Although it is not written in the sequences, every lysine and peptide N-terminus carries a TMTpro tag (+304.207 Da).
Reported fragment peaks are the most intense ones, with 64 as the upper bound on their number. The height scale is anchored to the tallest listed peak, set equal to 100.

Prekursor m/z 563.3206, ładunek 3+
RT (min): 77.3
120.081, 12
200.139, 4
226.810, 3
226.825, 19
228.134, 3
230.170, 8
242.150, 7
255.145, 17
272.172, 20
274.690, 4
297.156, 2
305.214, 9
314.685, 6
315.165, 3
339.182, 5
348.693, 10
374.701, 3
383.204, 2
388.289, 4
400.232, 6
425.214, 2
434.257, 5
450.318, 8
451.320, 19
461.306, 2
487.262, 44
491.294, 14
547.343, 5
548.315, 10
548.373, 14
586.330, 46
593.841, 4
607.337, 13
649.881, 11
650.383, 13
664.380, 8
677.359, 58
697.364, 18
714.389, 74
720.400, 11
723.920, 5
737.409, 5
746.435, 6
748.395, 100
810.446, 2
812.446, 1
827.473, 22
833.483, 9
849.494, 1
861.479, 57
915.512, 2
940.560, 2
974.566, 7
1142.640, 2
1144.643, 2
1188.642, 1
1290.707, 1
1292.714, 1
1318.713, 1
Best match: WGEALIQVSQPR
ID confidence: secure
PTMs: only the fixed ones; Chemical formula: C70[13C]7H123N19[15N]2O21; Intensity explained: 74%; Backbone bonds with an ion: 10 of 11; Precursor neutral mass: 1686.940 Da
Peak assignments: y2 272.17 | y3 400.23 | y4 487.26 | y5 586.33 | y6 714.39 | y7 827.47 | y8 940.56 | b1 491.29 | b2 548.32 | b3 677.36 | b4 748.40 | b5 861.48 | b6 974.57 | y2-NH3 255.15 | y3-NH3 383.20 | y6-NH3 697.36 | y6-H2O++ 348.69 | y7-NH3 810.45 | a4 720.40 | a5 833.48 | QV-CO internal 200.14 | QV internal 228.13 | IQ internal 242.15 | QVS-H2O internal 297.16 | QVS internal 315.17 | intact tag 305.21

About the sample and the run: Protein cleavage by trypsin. Mass spectrometer: Orbitrap Fusion Lumos.